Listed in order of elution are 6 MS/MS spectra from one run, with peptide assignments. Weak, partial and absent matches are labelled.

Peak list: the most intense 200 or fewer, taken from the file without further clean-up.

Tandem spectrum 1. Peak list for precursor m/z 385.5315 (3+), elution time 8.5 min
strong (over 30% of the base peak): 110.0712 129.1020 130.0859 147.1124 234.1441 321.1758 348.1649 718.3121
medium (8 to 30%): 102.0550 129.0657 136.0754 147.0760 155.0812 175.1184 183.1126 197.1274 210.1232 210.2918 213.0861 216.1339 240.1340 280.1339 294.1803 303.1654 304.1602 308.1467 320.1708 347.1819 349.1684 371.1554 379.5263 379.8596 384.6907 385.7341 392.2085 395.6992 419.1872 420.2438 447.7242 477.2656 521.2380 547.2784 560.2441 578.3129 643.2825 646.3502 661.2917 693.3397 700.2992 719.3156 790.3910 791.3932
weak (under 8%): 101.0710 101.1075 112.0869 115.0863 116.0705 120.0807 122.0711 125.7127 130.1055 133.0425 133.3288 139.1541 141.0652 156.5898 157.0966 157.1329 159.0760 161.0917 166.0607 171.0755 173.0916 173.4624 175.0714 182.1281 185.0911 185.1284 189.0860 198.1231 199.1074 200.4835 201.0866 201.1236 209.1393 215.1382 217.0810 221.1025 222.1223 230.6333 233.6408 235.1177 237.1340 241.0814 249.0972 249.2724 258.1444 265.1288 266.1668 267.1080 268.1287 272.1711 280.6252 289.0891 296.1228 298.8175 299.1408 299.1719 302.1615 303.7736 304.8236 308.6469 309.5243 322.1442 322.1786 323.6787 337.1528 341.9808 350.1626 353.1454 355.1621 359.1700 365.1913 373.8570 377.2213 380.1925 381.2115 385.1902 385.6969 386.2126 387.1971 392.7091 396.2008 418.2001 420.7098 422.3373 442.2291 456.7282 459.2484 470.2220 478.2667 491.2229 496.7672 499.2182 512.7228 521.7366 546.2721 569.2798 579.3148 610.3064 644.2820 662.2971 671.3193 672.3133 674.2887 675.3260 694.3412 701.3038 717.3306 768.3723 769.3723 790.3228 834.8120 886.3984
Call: ELEHVKDER
Chance of being right: 0.98
Annotated peaks:
175.1184  y1
304.1602  y2
419.1872  y3
547.2784  y4
646.3502  y5
323.6787  y5^2+
392.2085  y6^2+
456.7282  y7^2+
304.8236  y7^3+
447.7242  y7-H2O^2+
491.2229  b4-H2O
102.0550  a1
215.1382  a2
379.5263  parent-H2O^3+
101.1075  immonium K
110.0712  immonium H
112.0869  immonium R-NH3
379.8596  parent-H2O^3+ isotope
380.1925  parent-H2O^3+ 2nd isotope
392.7091  y6^2+ isotope

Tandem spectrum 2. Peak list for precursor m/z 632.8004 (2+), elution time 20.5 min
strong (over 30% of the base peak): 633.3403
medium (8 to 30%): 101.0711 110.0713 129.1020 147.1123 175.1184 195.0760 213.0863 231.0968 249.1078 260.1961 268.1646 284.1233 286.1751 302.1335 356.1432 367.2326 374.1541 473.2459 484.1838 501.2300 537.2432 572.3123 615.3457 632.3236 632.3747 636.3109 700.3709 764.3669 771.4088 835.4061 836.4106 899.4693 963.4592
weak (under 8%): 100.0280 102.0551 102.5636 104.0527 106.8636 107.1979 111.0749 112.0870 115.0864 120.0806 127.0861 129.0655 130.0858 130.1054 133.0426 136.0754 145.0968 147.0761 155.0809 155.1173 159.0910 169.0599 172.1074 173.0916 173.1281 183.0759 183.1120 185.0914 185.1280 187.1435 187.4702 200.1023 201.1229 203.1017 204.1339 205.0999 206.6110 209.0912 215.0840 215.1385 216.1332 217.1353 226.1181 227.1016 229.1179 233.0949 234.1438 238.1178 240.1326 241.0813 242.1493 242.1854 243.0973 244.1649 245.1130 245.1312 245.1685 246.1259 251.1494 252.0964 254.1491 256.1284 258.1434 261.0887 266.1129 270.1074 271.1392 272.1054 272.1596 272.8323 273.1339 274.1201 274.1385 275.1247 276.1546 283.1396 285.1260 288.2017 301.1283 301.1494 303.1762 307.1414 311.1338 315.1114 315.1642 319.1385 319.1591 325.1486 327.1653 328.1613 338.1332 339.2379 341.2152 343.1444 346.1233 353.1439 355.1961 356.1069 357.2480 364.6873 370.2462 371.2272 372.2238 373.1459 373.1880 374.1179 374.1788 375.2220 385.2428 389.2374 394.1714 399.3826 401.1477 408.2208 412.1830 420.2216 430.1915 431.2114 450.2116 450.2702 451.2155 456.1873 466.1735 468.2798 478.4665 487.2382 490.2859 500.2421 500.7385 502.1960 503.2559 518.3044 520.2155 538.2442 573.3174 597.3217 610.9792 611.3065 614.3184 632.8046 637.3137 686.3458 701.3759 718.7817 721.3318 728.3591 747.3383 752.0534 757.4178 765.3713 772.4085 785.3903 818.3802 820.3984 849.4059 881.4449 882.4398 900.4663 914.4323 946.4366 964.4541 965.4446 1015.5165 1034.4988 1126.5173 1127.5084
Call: unknown

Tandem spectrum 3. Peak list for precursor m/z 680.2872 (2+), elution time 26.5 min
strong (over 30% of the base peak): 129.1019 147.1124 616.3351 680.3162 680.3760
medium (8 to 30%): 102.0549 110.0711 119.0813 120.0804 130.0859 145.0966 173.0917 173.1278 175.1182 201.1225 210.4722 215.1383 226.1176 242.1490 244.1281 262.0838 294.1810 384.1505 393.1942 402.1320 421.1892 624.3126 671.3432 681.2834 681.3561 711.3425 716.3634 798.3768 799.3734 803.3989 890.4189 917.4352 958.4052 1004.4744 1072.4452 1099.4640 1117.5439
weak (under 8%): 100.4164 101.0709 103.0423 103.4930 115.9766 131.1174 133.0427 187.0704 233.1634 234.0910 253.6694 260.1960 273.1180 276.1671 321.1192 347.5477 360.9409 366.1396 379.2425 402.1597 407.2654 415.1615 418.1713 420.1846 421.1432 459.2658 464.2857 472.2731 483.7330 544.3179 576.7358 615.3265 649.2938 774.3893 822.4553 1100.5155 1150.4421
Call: no reliable match

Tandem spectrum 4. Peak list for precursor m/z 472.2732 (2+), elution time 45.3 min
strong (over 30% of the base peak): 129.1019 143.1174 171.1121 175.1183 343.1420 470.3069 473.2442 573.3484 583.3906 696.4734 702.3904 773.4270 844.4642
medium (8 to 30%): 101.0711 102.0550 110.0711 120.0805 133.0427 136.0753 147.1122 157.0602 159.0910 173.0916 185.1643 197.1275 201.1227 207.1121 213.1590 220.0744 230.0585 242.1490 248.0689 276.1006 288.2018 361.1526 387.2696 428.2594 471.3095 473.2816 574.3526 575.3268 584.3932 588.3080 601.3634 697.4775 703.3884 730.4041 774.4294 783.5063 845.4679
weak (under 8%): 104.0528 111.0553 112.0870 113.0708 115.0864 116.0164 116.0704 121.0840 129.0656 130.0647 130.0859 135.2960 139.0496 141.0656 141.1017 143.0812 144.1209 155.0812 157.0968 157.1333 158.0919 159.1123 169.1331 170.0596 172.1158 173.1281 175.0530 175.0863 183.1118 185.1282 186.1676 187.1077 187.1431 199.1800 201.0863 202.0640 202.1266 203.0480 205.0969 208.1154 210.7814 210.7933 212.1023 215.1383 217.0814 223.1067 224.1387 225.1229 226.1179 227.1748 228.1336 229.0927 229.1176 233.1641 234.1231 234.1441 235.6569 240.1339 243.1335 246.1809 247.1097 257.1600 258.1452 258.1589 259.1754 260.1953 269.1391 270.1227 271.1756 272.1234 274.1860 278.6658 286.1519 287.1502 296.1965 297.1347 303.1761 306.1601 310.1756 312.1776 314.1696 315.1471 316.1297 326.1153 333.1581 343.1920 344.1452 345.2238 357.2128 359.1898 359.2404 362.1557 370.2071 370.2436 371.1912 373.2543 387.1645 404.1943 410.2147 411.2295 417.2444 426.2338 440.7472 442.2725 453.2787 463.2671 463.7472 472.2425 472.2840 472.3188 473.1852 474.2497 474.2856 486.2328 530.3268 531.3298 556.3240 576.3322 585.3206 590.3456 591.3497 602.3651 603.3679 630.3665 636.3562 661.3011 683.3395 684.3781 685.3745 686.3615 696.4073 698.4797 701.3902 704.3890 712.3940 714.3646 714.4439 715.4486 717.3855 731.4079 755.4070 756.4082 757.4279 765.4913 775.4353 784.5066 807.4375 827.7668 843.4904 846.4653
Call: VAAEWVLR
Chance of being right: 0.99
Annotated peaks:
175.1183  y1
288.2018  y2
387.2696  y3
573.3484  y4
702.3904  y5
773.4270  y6
844.4642  y7
171.1121  b2
242.1490  b3
371.1912  b4
158.0919  y1-NH3
271.1756  y2-NH3
370.2436  y3-NH3
556.3240  y4-NH3
278.6658  y4-NH3^2+
684.3781  y5-H2O
756.4082  y6-NH3
224.1387  b3-H2O
143.1174  a2
463.2671  parent-H2O^2+
272.1234  int(AAE)
387.1645  int(AEW)
486.2328  int(AEWV)
102.0550  immonium E
112.0870  immonium R-NH3
159.0910  immonium W
144.1209  a2 isotope
172.1158  b2 isotope
574.3526  y4 isotope
703.3884  y5 isotope
704.3890  y5 2nd isotope
774.4294  y6 isotope
775.4353  y6 2nd isotope
845.4679  y7 isotope
846.4653  y7 2nd isotope
Further peaks fit a co-eluting peptide: C[Carbamidomethyl]SLLPVVR [z=2] - b2 248.0689, y2 274.1860, b3 361.1526, y3 373.2543, y4 470.3069, y5 583.3906, y6 696.4734, y7 783.5063

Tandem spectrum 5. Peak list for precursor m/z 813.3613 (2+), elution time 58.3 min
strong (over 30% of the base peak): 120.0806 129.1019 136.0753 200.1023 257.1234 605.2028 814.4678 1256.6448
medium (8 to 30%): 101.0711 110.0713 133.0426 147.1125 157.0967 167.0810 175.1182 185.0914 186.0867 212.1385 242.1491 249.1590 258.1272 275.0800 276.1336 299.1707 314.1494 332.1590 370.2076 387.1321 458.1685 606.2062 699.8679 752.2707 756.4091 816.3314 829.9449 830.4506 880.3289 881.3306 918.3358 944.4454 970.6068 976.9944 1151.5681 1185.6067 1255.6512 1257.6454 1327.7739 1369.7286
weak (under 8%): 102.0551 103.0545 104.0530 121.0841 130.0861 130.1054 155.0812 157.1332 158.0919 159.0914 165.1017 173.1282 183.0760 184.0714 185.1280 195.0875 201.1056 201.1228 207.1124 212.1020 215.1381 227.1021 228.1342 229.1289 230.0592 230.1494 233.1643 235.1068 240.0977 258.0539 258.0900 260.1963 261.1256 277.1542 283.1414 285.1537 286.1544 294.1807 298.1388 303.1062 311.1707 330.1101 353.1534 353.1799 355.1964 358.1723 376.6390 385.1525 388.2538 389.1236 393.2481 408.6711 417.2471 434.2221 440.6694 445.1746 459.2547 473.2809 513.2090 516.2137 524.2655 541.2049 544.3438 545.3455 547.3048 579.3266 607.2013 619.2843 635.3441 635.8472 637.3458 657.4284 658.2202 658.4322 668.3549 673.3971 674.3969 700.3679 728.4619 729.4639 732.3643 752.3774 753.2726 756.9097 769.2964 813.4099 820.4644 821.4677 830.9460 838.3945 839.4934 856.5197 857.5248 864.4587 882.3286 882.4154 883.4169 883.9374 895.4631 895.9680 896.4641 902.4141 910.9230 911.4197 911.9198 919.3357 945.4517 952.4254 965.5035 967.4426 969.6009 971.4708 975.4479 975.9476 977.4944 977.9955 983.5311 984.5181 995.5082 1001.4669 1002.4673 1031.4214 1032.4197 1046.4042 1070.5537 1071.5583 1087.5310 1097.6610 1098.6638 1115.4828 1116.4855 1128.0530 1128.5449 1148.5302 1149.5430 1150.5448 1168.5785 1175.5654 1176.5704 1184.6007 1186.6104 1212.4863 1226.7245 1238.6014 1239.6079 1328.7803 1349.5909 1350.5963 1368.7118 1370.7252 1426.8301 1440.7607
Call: none found

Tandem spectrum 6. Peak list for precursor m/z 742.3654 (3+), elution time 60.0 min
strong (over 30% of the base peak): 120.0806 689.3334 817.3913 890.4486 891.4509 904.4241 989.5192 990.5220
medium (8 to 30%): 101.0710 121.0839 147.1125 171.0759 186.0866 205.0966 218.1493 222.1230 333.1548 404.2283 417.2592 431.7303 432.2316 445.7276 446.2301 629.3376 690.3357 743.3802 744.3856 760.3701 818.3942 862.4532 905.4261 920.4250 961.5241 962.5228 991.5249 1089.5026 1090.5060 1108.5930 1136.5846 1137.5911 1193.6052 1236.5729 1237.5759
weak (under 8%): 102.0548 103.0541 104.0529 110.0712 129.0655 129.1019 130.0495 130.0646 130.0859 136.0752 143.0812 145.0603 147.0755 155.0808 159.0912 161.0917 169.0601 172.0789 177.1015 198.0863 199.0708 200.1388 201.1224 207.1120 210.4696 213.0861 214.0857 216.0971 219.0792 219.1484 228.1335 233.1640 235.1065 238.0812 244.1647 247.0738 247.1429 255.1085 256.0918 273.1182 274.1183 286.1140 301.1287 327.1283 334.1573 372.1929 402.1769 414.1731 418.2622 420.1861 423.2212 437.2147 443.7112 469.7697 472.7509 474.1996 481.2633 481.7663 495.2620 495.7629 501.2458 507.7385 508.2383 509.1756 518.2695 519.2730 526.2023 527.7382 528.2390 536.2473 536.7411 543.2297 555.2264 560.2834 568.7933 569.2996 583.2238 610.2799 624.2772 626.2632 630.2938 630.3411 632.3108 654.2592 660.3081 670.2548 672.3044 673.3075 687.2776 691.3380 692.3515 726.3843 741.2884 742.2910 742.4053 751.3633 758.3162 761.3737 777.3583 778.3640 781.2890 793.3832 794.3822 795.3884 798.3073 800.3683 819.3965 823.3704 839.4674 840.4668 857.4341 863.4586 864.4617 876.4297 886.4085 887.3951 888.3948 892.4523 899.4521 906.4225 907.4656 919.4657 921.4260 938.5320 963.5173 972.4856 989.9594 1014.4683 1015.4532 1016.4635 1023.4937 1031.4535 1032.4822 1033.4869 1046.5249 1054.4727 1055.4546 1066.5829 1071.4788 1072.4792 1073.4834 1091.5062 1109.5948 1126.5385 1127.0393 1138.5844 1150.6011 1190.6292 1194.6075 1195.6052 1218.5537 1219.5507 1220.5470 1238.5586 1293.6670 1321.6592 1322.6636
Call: unknown

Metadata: The sample is from Actinia fragacea. The proteins underwent trypsin digestion. The peptides were measured on Q Exactive HF.